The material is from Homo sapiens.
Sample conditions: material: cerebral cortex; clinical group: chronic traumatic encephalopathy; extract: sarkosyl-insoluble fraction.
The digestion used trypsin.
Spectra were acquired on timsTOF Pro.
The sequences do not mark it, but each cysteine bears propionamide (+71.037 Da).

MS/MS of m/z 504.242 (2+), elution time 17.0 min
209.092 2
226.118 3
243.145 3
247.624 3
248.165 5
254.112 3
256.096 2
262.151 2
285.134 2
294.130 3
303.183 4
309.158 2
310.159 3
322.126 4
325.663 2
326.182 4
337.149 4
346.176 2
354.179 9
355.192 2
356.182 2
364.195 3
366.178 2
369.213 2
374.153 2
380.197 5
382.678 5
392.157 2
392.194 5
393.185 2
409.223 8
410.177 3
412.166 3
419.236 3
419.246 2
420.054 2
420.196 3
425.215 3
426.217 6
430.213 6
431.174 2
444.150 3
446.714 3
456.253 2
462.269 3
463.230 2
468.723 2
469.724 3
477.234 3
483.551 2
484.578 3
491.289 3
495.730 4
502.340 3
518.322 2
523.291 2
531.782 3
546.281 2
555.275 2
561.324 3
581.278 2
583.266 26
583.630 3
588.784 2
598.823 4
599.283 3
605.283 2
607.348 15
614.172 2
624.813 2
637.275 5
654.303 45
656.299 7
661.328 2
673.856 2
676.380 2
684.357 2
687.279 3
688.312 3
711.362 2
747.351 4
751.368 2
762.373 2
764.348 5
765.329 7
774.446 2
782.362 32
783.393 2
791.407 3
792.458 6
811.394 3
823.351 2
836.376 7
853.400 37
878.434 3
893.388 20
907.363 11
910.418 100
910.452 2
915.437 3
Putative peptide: PGAQACFSR 99%
Elemental formula: C42H66N14O13S; Intensity explained: 59%; Backbone bonds with an ion: 7 of 8; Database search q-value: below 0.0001; Taxon: Homo sapiens; Specificity: one end was not made by the enzyme; Order taken from the database: S8-R9
Fragment ions:
226.118 b3
262.151 y2
326.182 a4
337.149 b4-NH3
354.179 b4
374.153 int(QAC)
382.678 y6-H2O^2+
392.194 y3-NH3
409.223 y3
425.215 b5
446.714 y8-H2O^2+
495.730 prec-NH3^2+
583.266 y4
637.275 y5-NH3
654.303 y5
764.348 y6-H2O
765.329 y6-NH3
782.362 y6
836.376 y7-NH3
853.400 y7
893.388 y8-NH3
910.418 y8